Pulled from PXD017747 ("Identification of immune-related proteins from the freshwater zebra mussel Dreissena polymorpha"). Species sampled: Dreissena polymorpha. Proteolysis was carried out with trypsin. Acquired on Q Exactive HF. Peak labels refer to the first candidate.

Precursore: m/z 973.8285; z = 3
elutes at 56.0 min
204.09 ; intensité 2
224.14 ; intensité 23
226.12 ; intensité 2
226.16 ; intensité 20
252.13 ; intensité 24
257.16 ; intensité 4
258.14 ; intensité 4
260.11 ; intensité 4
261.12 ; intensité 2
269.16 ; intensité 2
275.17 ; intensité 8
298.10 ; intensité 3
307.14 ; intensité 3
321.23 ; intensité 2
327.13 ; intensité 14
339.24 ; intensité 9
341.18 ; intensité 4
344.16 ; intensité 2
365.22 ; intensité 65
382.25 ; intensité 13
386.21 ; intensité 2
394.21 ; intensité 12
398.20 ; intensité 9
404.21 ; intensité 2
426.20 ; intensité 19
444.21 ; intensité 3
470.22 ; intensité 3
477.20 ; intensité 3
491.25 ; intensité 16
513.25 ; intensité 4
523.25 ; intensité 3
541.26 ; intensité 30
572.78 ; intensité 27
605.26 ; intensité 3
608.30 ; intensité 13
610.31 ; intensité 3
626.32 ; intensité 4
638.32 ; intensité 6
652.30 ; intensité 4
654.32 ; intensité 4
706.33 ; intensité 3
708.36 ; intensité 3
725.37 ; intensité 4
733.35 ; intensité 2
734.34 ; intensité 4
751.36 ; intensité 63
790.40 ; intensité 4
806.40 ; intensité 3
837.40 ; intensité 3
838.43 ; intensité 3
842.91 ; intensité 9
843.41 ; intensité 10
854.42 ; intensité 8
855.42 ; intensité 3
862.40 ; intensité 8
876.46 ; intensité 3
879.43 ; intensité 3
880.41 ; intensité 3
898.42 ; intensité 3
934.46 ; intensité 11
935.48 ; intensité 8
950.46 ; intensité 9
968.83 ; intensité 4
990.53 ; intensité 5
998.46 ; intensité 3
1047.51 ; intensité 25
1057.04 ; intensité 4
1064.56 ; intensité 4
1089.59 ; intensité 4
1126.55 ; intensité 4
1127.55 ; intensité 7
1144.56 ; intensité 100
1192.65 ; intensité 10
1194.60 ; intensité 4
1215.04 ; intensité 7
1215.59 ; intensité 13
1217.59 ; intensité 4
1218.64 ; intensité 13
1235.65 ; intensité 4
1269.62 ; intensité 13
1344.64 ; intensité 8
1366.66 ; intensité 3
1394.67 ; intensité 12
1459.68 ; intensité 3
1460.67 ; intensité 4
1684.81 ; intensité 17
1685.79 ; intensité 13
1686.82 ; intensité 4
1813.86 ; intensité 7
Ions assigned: 275.17 y2 +QK, 404.21 y3 +E, 491.25 y4 +S, 654.32 y5 +Y, 751.36 y6 +P, 879.43 y7 +Q, 950.46 y8 +A, 1047.51 y9 +P, 1144.56 y10 +P, 572.78 y10(2+), 1215.59 y11 +A, 608.30 y11(2+), 1344.64 y12 +E, 1459.68 y13 +D, 1684.81 y15 +PK, 842.91 y15(2+), 1813.86 y16 +E, 1057.04 y19(2+) +SIV, 1269.62 y23(2+), 269.16 b2 +K[+43.0058]P, 382.25 b3 +L, 708.36 b6 +PDN, 1235.65 b11, 257.16 y2-H2O, 258.14 y2-NH3, 386.21 y3-H2O, 733.35 y6-H2O, 734.34 y6-NH3, 862.40 y7-NH3, 1126.55 y10-H2O, 1127.55 y10-NH3, 898.42 y16-H2O(2+), 252.13 b2-NH3, 365.22 b3-NH3, 790.40 b7-NH3, 876.46 b8-H2O, 990.53 b9-NH3, 1089.59 b10-NH3, 1218.64 b11-NH3, 226.12 QP internal, 226.16 PK internal, 261.12 PY internal, 327.13 PDN internal, 341.18 PKD internal, 394.21 PPAQ internal, 426.20 PDNV internal, 444.21 KDEA internal, 470.22 EPKD internal, 477.20 PYSE internal, 541.26 PKDEA internal, 605.26 PYSEQ internal, 626.32 PDNVSI internal, 843.41 y15(2+)+i
ID: K[+43.0058]PLPDNVSIVEPKDEAPPAQPYSEQK - tentative, 50%; or [+43.0058]-KPLPDNVSIVEPKDEAPPAQPYSEQK - tentative, 40%
Positional isomers that this scan does not fully resolve.
Source protein: 40S ribosomal protein S3 (DPMN_117223, A0A9D4KPG3)
Taxon: Dreissena polymorpha